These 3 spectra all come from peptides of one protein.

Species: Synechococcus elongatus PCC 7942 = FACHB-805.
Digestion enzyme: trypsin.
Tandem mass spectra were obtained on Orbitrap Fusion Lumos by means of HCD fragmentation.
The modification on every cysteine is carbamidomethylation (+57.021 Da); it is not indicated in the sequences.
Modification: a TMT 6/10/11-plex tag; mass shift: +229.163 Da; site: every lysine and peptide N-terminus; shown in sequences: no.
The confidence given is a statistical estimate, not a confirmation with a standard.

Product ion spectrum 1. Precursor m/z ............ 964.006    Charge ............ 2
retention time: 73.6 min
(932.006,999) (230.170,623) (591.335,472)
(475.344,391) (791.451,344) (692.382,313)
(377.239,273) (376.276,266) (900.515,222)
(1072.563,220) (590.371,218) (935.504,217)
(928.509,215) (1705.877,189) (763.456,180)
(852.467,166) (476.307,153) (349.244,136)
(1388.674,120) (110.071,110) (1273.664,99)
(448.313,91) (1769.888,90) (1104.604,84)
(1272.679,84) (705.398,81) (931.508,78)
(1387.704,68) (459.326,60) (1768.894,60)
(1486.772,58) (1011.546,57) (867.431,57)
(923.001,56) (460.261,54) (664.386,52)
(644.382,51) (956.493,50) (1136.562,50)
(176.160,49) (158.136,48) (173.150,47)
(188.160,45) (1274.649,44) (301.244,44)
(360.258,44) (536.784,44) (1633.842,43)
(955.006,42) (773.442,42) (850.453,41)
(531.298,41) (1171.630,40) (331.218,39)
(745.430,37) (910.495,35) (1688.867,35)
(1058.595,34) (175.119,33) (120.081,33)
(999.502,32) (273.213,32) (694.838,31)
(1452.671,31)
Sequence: FVDTVHM[+15.9949]FDDVK (prob. 0.99)
Peak labels: precursor-CH4SO++ = 932.006, intact tag = 230.170, b3 = 591.335, y2 = 475.344, b5 = 791.451, b4 = 692.382, b1 = 377.239, y1 = 376.276, a6 = 900.515, y7-CH4SO = 1072.563, y3 = 590.371, y6-CH4SO = 935.504, b6 = 928.509, a5 = 763.456, y5 = 852.467, b2 = 476.307, a1 = 349.244, b10-CH4SO = 1388.674, Imm-H = 110.071, y9-CH4SO isotope = 1273.664, a2 = 448.313, y9-CH4SO = 1272.679, y4 = 705.398, y10-CH4SO = 1387.704, y11-CH4SO = 1486.772, b7-CH4SO = 1011.546, a4 = 664.386, y7 = 1136.562, y9-CH4SO 2nd isotope = 1274.649, precursor-H2O++ = 955.006, b5-H2O = 773.442, y8-CH4SO = 1171.630, b6-H2O = 910.495, Imm-F = 120.081, y6 = 999.502, b10 = 1452.671
Further peaks fit a co-eluting peptide: TEALTVVDVNSGSFTR [z=2] - y1 = 175.119, b2 = 460.261, b3 = 531.298, b4 = 644.382, b5 = 745.430, y8 = 867.431, b8 = 1058.595

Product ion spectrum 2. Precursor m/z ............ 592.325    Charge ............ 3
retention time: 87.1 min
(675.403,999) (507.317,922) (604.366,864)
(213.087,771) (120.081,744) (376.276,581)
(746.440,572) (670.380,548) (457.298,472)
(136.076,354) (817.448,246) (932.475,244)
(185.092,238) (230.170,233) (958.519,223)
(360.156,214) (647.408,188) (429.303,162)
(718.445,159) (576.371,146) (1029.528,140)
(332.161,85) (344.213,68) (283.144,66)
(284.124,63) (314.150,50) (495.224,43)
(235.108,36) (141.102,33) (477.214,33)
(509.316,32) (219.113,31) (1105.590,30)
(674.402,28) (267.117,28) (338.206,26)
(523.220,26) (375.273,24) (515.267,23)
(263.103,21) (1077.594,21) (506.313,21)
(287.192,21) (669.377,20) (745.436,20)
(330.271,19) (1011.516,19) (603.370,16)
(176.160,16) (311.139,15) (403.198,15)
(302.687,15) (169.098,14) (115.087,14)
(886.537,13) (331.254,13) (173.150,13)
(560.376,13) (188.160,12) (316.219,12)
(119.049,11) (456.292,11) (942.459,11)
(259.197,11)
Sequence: GGLFAAPDFYMK (prob. 0.99)
Peak labels: b5 = 675.403, y2 = 507.317, b4 = 604.366, internal PD = 213.087, Imm-F = 120.081, y1 = 376.276, b6 = 746.440, y3 = 670.380, b3 = 457.298, Imm-Y = 136.076, y4 = 817.448, y5 = 932.475, internal PD-CO = 185.092, intact tag = 230.170, b8 = 958.519, internal PDF = 360.156, a5 = 647.408, a3 = 429.303, a6 = 718.445, a4 = 576.371, y6 = 1029.528, b2 = 344.213, internal FY-CO = 283.144, internal APD = 284.124, internal DF-CO = 235.108, internal AP-CO = 141.102, internal FA = 219.113, b9 = 1105.590, internal PDFY = 523.220, y6++ = 515.267, internal DF = 263.103, a9 = 1077.594, b1 = 287.192, y6-H2O = 1011.516, internal FY = 311.139, internal AP = 169.098, a2 = 316.219, a1 = 259.197

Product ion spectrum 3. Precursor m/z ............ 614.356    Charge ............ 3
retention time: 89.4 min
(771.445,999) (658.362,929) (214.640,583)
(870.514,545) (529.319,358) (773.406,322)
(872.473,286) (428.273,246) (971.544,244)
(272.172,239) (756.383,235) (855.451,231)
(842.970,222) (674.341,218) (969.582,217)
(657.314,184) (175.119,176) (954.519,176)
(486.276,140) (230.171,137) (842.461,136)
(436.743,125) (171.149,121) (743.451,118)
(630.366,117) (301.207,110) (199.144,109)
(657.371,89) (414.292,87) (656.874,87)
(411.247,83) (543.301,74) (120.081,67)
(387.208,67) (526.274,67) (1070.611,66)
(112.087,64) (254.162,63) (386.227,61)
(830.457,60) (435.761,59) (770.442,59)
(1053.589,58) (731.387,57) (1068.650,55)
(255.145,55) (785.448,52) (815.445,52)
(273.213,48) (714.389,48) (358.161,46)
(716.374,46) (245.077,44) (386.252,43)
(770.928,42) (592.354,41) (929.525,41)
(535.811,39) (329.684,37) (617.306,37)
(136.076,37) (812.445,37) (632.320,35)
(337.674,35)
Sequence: AIDELVVVVMDRPR (prob. 0.99)
Peak labels: b5 = 771.445, b4 = 658.362, y3++ = 214.640, b6 = 870.514, b3 = 529.319, y6 = 773.406, y7 = 872.473, y3 = 428.273, y8 = 971.544, y2 = 272.172, y6-NH3 = 756.383, y7-NH3 = 855.451, y5 = 674.341, b7 = 969.582, y5-NH3 = 657.314, y1 = 175.119, y8-NH3 = 954.519, y8++ = 486.276, intact tag = 230.171, y7++ = 436.743, internal VV-CO = 171.149, a5 = 743.451, a4 = 630.366, b1 = 301.207, internal VV = 199.144, y11++ isotope = 657.371, b2 = 414.292, y11++ = 656.874, y3-NH3 = 411.247, y4 = 543.301, y6++ = 387.208, y4-NH3 = 526.274, y9 = 1070.611, Imm-R-NH3 = 112.087, y2-H2O = 254.162, y9-NH3 = 1053.589, b8 = 1068.650, y2-NH3 = 255.145, b12++ = 785.448, a1 = 273.213, y12++ = 714.389, internal IDE = 358.161, internal DE = 245.077, y13++ = 770.928, y10++ = 592.354, y9++ = 535.811, y5++ = 337.674

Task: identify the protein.
D-fructose 1,6-bisphosphatase class 2/sedoheptulose 1,7-bisphosphatase (Synpcc7942_0505, Q31QY2).

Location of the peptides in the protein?
GGLFAAPDFYMK (122-133), AIDELVVVVMDRPR (165-178), FVDTVHMFDDVK (329-340).

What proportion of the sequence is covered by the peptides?
Coverage 11% (38/345 residues).